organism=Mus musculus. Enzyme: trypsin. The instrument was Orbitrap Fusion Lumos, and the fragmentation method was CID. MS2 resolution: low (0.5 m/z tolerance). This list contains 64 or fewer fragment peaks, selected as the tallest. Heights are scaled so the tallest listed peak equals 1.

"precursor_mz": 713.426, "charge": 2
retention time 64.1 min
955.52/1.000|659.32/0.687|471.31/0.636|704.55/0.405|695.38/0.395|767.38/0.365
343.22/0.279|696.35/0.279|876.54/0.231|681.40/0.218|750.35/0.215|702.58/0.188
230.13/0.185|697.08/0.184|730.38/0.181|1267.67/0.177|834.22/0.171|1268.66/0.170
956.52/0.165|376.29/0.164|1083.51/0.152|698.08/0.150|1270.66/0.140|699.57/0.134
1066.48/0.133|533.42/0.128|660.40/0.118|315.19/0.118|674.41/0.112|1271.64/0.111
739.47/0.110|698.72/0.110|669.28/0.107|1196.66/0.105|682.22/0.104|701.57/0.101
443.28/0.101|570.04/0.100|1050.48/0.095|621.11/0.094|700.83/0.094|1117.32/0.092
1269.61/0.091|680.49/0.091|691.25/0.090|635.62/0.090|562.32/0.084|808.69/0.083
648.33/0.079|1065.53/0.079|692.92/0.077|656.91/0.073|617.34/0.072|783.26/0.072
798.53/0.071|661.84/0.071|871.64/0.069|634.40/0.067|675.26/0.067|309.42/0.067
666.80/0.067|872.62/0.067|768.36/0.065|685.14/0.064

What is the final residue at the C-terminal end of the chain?
K, lysine.

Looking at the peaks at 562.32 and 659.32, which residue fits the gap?
The two peaks differ by 97.00; this matches proline (P), residue mass 97.05.

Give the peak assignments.
a1: 315.19
b1: 343.22
y1: 376.29
a2: 443.28
b2: 471.31
y3: 562.32
y4: 659.32
y4+i: 660.40
p-H2O²⁺: 704.55
y5: 730.38
b5-NH3: 750.35
b5: 767.38
b5+i: 768.36
y7: 955.52
y7+i: 956.52
b8: 1050.48
y8-H2O: 1065.53
y8-NH3: 1066.48
y8: 1083.51

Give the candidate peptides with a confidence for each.
1) [TMT6plex]-IQPQAPGEK[TMT6plex] (99%)

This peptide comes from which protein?
C2 domain-containing protein 2 (C2cd2, E9Q3C1), residues 188 to 196.